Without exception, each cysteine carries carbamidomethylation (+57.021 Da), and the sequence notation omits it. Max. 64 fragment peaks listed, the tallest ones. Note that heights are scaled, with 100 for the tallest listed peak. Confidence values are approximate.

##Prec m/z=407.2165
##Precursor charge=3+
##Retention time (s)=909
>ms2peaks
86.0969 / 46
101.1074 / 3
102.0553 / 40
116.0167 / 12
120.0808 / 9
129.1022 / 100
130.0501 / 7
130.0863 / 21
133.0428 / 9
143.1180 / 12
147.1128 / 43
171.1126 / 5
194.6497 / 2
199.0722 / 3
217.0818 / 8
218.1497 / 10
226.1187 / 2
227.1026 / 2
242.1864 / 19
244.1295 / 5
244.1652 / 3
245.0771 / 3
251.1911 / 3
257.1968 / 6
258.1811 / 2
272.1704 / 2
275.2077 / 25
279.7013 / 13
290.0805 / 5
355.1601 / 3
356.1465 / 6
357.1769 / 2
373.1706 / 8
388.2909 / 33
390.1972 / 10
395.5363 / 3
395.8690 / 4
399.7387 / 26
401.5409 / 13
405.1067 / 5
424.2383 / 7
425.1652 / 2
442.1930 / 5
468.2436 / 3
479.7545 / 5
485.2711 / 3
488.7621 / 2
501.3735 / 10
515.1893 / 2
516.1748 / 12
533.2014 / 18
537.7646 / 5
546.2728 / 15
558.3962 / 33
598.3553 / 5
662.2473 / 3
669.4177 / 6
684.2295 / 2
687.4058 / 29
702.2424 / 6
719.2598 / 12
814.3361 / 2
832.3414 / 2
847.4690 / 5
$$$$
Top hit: KDECEGLLKK
Probability correct: 0.99
Could also be: none in contention
Modifications: only the fixed ones | Chemical formula: C51H90N14O18S | Calculated mass: 1218.6278 Da | Share of listed intensity explained: 80% | Backbone bonds with an ion: 9 of 9 | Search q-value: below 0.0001 | Source protein: Tr-type G domain-containing protein (A0A7M7G7I0) | Taxon: Nasonia vitripennis | Order not fixed by the main ion series: none
Labelled peaks: {"immonium L/I": 86.0969, "a1": 101.1074, "immonium E": 102.0553, "y1-H2O": 129.1022, "y1-NH3": 130.0863, "immonium C(cam)": 133.0428, "int. GL-CO": 143.1180, "y1": 147.1128, "int. GL": 171.1126, "y3^2+": 194.6497, "int. DE-CO": 217.0818, "b2-H2O": 226.1187, "b2-NH3": 227.1026, "int. LK": 242.1864, "b2": 244.1295, "int. DE": 245.0771, "y4^2+": 251.1911, "y2-H2O": 257.1968, "y2-NH3": 258.1811, "y2": 275.2077, "y5^2+": 279.7013, "int. EC": 290.0805, "b3-H2O": 355.1601, "b3-NH3": 356.1465, "b3": 373.1706, "y3": 388.2909, "p-NH3^3+": 401.5409, "int. DEC": 405.1067, "y7^2+": 424.2383, "y8-H2O^2+": 479.7545, "y8^2+": 488.7621, "y4": 501.3735, "b4-H2O": 515.1893, "b4-NH3": 516.1748, "b4": 533.2014, "y9-NH3^2+": 537.7646, "y9^2+": 546.2728, "y5": 558.3962, "b5": 662.2473, "b6-NH3": 702.2424, "b6": 719.2598, "b7-H2O": 814.3361, "b7": 832.3414, "y7": 847.4690}

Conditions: Source organism: Nasonia vitripennis. Proteolysis: trypsin. Instrument = Q Exactive HF.